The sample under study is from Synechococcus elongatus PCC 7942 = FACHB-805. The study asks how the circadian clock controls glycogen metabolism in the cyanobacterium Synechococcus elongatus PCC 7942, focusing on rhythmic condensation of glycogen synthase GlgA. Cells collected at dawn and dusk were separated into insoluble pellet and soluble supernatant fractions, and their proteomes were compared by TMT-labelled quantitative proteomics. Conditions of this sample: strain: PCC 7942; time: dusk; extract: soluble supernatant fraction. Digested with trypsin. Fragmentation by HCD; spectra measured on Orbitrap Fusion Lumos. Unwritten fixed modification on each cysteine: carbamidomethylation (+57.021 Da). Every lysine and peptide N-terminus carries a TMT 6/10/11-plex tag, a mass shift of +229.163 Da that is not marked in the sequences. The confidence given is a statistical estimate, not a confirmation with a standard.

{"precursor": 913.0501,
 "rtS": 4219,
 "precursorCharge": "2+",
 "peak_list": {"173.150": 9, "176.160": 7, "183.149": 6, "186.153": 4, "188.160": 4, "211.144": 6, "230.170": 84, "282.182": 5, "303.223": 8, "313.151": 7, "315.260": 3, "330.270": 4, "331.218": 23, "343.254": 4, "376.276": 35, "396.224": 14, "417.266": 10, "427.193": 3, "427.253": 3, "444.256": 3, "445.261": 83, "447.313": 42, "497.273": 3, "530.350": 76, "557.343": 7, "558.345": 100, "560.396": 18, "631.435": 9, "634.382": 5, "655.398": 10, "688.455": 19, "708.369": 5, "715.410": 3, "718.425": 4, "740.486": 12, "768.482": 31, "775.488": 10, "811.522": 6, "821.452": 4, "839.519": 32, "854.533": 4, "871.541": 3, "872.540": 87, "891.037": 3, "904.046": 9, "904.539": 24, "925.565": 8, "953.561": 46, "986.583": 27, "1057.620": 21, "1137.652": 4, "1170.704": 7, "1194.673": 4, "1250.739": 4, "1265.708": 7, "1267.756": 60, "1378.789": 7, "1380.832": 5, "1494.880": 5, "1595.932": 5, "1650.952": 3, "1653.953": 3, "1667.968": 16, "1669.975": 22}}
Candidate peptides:
  TNLPLANPSGAIAK | very strong
PTMs: only the fixed ones; Elemental formula: C76[13C]8H143N19[15N]2O23; Precursor mass error: -1.0 ppm; Specificity: one end was not made by the enzyme; Order not fixed by the main ion series: none
Peak annotations:
183.149  internal LP-CO
211.144  internal LP
230.170  tag ion
282.182  internal PLA
303.223  a1
313.151  internal PSGA
331.218  b1
376.276  y1
396.224  internal PLAN
417.266  a2
427.253  b2-H2O
445.261  b2
447.313  y2
497.273  internal PSGAIA
530.350  a3
558.345  b3
560.396  y3
631.435  y4
634.382  y11++
655.398  b4
688.455  y5
740.486  a5
768.482  b5
775.488  y6
811.522  a6
839.519  b6
854.533  y7-H2O
872.540  y7
904.046  precursor-H2O++
904.539  precursor-NH3++
925.565  a7
953.561  b7
986.583  y8
1057.620  y9
1137.652  b9
1170.704  y10
1194.673  b10
1250.739  y11-NH3
1265.708  b11
1267.756  y11
1378.789  b12
1380.832  y12
1494.880  y13